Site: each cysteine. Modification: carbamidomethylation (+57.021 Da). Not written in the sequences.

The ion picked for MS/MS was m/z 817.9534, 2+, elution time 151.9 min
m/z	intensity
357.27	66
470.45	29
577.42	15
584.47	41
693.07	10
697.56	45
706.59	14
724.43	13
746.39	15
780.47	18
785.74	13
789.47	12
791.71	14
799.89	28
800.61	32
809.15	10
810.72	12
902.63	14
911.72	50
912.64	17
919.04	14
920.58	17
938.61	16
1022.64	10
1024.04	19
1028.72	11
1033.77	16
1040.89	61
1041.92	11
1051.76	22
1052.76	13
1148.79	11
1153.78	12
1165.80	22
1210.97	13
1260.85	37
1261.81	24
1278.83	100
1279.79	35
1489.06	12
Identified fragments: 357.27 y3, 470.45 y4, 584.47 y5, 697.56 y6, 810.72 y7, 911.72 y8, 1040.89 y9, 1153.78 y10, 1210.97 y11, 693.07 y13 2+, 724.43 b7, 938.61 b9, 1051.76 b10, 1165.80 b11, 1278.83 b12, 1489.06 b14, 577.42 b6-H2O, 920.58 b9-H2O, 1260.85 b12-H2O, 809.15 precursor-H2O 2+, 912.64 y8 iso1, 1041.92 y9 iso1, 1052.76 b10 iso1, 1279.79 b12 iso1
Assignment: SYSSGLETLLNIPIK (near certain, 99%)
Mods: none
Elemental formula: C74H123N17O24
Calculated monoisotopic mass: 1633.8927 Da
Intensity explained: 72%
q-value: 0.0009
Observed mass: 1633.892 Da
Cleavage: one end was not made by the enzyme
Residues the ladder does not order: S1-Y2, P13-I14

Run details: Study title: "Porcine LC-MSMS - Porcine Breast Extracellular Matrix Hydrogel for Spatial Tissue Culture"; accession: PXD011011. Taxonomy: Sus scrofa domesticus. Conditions of this sample: material: decellularized breast fatty tissue extracellular matrix. The sample was digested using trypsin. Run on LTQ Orbitrap Elite. Expect fragment mass errors of up to 0.5 m/z.